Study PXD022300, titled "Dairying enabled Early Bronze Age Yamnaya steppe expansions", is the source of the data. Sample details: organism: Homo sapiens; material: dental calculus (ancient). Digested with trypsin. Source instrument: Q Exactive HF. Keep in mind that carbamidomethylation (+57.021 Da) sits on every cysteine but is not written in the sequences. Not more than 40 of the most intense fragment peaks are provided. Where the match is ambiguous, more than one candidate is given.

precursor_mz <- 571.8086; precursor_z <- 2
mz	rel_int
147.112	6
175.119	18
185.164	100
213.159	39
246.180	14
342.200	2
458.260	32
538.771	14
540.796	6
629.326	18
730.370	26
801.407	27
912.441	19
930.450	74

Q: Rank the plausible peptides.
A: LVEATGNPDVK, very strong

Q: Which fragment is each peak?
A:
185.16 → a2
930.45 → y9
213.16 → b2
458.26 → y4
801.41 → y8
730.37 → y7
912.44 → y9-18
629.33 → y6
246.18 → y2
147.11 → y1
342.20 → b3

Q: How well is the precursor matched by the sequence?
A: The deviation from the calculated m/z of 571.8062 is +4.1 ppm.